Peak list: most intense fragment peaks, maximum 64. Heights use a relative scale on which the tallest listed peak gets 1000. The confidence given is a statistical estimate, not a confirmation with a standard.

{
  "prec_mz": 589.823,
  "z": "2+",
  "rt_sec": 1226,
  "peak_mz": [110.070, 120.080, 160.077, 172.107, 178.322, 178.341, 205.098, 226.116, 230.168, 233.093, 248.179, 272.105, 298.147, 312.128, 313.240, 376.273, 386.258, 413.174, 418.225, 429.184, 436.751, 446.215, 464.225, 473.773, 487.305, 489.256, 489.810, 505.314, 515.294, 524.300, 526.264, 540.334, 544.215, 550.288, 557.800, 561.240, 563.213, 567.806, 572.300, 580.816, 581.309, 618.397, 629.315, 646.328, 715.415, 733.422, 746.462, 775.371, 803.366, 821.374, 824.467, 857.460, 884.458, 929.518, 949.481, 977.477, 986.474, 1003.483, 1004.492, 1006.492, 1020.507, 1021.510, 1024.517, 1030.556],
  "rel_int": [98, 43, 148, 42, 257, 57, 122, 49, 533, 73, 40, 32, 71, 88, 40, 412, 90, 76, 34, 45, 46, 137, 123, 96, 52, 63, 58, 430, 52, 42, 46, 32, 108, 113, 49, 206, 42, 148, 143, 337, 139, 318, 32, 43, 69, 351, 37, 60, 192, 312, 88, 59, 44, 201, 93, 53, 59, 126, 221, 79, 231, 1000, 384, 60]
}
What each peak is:
376.273,y1 +K[+229.1629]
505.314,y2 +E
618.397,y3 +I
733.422,y4 +D
473.773,y6++ +GR
524.300,y7++ +T
233.093,b2 +MT
446.215,b4 +GR
561.240,b5 +D
803.366,b7 +IE
487.305,y2-H2O
715.415,y4-H2O
436.751,y5-NH3++
929.518,y6-NH3
1030.556,y7-NH3
515.294,y7-H2O++
272.105,b3-H2O
429.184,b4-NH3
544.215,b5-NH3
205.098,a2
775.371,a7
580.816,prec-H2O++
581.309,prec-NH3++
230.168,tag ion
Match: MTGRDIEK[+229.1629]
Reliability: confident
Other candidates: n/a
PTMs: a TMT 6/10/11-plex tag on K8
Formula: C46[13C]4H88N13[15N]O16S
Monoisotopic mass: 1177.6328 Da
Explained intensity: 46%
Bond coverage: 6 of 7
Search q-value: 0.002
Stretches of unproven order: G3-R4

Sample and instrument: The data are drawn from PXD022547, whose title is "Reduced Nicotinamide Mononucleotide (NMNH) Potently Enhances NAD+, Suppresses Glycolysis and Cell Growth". The sample was sourced from Homo sapiens. The sample: material: cultured cells. For digestion, trypsin was used. The mass spectrometer used was Orbitrap Fusion Lumos, with HCD as the fragmentation method.